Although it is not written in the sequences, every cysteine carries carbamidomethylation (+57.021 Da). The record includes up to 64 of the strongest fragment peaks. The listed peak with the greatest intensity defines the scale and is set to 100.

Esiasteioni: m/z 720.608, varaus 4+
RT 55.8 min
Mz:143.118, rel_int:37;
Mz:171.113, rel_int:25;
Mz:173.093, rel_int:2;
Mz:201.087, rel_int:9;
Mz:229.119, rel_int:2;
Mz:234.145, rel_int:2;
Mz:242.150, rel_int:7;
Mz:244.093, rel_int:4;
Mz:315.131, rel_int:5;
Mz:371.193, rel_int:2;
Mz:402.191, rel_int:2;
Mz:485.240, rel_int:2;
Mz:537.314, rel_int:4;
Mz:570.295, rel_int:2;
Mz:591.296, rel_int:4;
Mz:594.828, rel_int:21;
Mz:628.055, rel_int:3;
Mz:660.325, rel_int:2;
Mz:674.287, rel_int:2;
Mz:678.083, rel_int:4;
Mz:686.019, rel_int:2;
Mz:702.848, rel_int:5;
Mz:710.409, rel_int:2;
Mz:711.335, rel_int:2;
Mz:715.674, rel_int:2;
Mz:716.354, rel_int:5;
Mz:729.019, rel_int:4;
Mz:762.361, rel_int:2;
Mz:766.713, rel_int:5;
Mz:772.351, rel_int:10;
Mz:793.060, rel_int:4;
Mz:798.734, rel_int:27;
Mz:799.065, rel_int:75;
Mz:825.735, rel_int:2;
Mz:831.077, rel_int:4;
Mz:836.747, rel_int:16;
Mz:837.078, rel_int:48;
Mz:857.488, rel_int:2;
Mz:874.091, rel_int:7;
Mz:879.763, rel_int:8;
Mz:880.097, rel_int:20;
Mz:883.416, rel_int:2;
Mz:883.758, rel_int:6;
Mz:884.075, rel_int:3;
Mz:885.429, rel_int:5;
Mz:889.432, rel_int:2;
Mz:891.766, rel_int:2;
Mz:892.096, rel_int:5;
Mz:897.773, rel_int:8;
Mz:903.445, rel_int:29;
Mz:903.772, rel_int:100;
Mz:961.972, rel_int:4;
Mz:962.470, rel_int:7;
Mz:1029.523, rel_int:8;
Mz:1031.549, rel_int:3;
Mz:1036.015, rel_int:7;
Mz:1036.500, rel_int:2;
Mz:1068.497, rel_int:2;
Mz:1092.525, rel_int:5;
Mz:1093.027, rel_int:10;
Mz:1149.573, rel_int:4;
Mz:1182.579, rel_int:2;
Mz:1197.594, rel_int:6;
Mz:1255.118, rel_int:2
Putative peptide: AVAENPLNFYHVNVEIEDINDHTPK picked at isotope +1 (prob. 0.85)
Precursor neutral mass: 2878.403 Da (M+1 peak); Order taken from the database: A1-V2, P6-L7, N8-F9, Y10-E15, E17-I19, N20-K25
Peak assignments:
Mz:143.118, rel_int:37, ion:a2;
Mz:171.113, rel_int:25, ion:b2;
Mz:173.093, rel_int:2, ion:unknown;
Mz:201.087, rel_int:9, ion:unknown;
Mz:229.119, rel_int:2, ion:unknown;
Mz:234.145, rel_int:2, ion:unknown;
Mz:242.150, rel_int:7, ion:b3;
Mz:244.093, rel_int:4, ion:unknown;
Mz:315.131, rel_int:5, ion:int(AEN);
Mz:371.193, rel_int:2, ion:b4;
Mz:402.191, rel_int:2, ion:unknown;
Mz:485.240, rel_int:2, ion:b5;
Mz:537.314, rel_int:4, ion:unknown;
Mz:570.295, rel_int:2, ion:unknown;
Mz:591.296, rel_int:4, ion:y10^2+;
Mz:594.828, rel_int:21, ion:unknown;
Mz:628.055, rel_int:3, ion:unknown;
Mz:660.325, rel_int:2, ion:unknown;
Mz:674.287, rel_int:2, ion:unknown;
Mz:678.083, rel_int:4, ion:unknown;
Mz:686.019, rel_int:2, ion:unknown;
Mz:702.848, rel_int:5, ion:unknown;
Mz:710.409, rel_int:2, ion:unknown;
Mz:711.335, rel_int:2, ion:y6;
Mz:715.674, rel_int:2, ion:unknown;
Mz:716.354, rel_int:5, ion:unknown;
Mz:729.019, rel_int:4, ion:unknown;
Mz:762.361, rel_int:2, ion:unknown;
Mz:766.713, rel_int:5, ion:unknown;
Mz:772.351, rel_int:10, ion:unknown;
Mz:793.060, rel_int:4, ion:unknown;
Mz:798.734, rel_int:27, ion:y20^3+;
Mz:799.065, rel_int:75, ion:y20^3+ iso1;
Mz:825.735, rel_int:2, ion:unknown;
Mz:831.077, rel_int:4, ion:unknown;
Mz:836.747, rel_int:16, ion:y21^3+;
Mz:837.078, rel_int:48, ion:y21^3+ iso1;
Mz:857.488, rel_int:2, ion:unknown;
Mz:874.091, rel_int:7, ion:unknown;
Mz:879.763, rel_int:8, ion:y22^3+;
Mz:880.097, rel_int:20, ion:y22^3+ iso1;
Mz:883.416, rel_int:2, ion:unknown;
Mz:883.758, rel_int:6, ion:unknown;
Mz:884.075, rel_int:3, ion:unknown;
Mz:885.429, rel_int:5, ion:unknown;
Mz:889.432, rel_int:2, ion:unknown;
Mz:891.766, rel_int:2, ion:unknown;
Mz:892.096, rel_int:5, ion:unknown;
Mz:897.773, rel_int:8, ion:unknown;
Mz:903.445, rel_int:29, ion:y23^3+;
Mz:903.772, rel_int:100, ion:y23^3+ iso1;
Mz:961.972, rel_int:4, ion:y16^2+;
Mz:962.470, rel_int:7, ion:y16^2+ iso1;
Mz:1029.523, rel_int:8, ion:unknown;
Mz:1031.549, rel_int:3, ion:unknown;
Mz:1036.015, rel_int:7, ion:unknown;
Mz:1036.500, rel_int:2, ion:unknown;
Mz:1068.497, rel_int:2, ion:y9;
Mz:1092.525, rel_int:5, ion:y18^2+;
Mz:1093.027, rel_int:10, ion:y18^2+ iso1;
Mz:1149.573, rel_int:4, ion:unknown;
Mz:1182.579, rel_int:2, ion:unknown;
Mz:1197.594, rel_int:6, ion:y20^2+;
Mz:1255.118, rel_int:2, ion:unknown

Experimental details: Taxon: Homo sapiens. Tandem mass spectra were obtained by HCD.